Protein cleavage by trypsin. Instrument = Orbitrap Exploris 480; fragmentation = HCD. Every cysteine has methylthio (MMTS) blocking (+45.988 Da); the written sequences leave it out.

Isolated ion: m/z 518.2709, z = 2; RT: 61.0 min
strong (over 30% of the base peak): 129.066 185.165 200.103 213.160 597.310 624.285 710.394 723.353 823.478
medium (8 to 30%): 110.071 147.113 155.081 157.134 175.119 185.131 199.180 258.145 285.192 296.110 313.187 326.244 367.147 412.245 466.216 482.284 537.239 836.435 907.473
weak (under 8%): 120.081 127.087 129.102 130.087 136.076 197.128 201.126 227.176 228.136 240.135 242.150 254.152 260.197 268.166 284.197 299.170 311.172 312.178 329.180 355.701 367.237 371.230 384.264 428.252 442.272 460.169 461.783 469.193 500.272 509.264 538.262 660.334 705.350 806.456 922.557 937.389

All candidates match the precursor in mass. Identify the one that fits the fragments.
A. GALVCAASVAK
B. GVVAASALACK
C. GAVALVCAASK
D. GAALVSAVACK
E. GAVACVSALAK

(D)

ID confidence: 0.99
Annotated peaks: 129.066: b(2)+, 129.102: y(1)-H2O+, 130.087: y(1)-NH3+, 147.113: y(1)+, 200.103: b(3)+, 240.135: internal VSA-H2O, 242.150: internal AVA, 258.145: internal VSA, 284.197: internal ALV, 285.192: a(4)+, 296.110: y(2)+, 313.187: b(4)+, 329.180: internal SAVA, 367.147: y(3)+, 371.230: internal ALVS, 466.216: y(4)+, 509.264: parent-H2O++, 624.285: y(6)+, 723.353: y(7)+, 836.435: y(8)+, 907.473: y(9)+
Apparently also in the isolation window: LVLLDGIHR, charge 2, m/z 518.32; its peaks: 175.119: y(1)+, 213.160: b(2)+, 312.178: y(2)+, 326.244: b(3)+, 482.284: y(4)+, 597.310: y(5)+, 710.394: y(6)+, 823.478: y(7)+